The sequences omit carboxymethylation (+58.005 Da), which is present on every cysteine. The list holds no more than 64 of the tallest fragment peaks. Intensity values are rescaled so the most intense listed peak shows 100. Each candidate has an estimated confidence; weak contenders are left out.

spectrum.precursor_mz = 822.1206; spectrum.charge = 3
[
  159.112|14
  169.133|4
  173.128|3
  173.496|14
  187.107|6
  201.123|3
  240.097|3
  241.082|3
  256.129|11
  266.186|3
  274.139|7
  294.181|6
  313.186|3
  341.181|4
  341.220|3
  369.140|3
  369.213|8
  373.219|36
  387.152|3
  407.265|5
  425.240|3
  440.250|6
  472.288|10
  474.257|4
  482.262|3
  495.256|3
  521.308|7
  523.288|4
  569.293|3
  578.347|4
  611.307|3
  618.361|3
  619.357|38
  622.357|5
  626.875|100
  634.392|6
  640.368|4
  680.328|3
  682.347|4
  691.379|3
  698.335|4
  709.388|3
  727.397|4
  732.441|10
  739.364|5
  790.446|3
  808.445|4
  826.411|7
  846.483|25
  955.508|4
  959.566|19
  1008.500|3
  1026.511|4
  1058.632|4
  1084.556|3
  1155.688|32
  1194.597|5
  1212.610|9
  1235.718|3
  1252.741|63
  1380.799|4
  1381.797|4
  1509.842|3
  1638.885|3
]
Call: SVSISGPVVEEQPPVLNIFVPTR
ID confidence: 99%
Alternatives: nothing close
Elemental formula: C112H182N28O34 | Theoretical neutral mass: 2463.3373 Da | Error: +1.1 ppm | Share of listed intensity explained: 83% | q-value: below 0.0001 | Observed mass: 2463.340 Da | Residues whose order the peaks leave open: S1-V2, I4-S5, G6-V8, P21-R23
Ions assigned:
ion	m/z
a2	159.11
internal-SI-CO	173.13
b2	187.11
internal-SI	201.12
b3-H2O	256.13
b3	274.14
internal-PPV	294.18
internal-SGPV	341.18
internal-LNI	341.22
internal-EEQ-H2O	369.14
b4-H2O	369.21
y3	373.22
internal-EEQ	387.15
internal-PPVL	407.27
internal-PVVE	425.24
y4	472.29
b5	474.26
y9-NH3++	521.31
y10++	578.35
y11-NH3++	618.36
y5	619.36
y11++	626.88
internal-PPVLNI	634.39
b8-H2O	709.39
b8	727.40
y6	732.44
y7	846.48
b10	955.51
y8	959.57
y9	1058.63
b11	1084.56
y10	1155.69
b12-H2O	1194.60
b12	1212.61
y11-NH3	1235.72
y11	1252.74
y12	1380.80
y12 13C	1381.80
y13	1509.84
y14	1638.89

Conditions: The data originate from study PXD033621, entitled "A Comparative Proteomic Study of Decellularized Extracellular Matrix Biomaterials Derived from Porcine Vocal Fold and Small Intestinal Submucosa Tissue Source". This one is from Sus scrofa. Conditions of this sample: material: vocal fold; treatment: decellularized. Proteolytic enzyme: trypsin. Acquisition instrument: Orbitrap Fusion.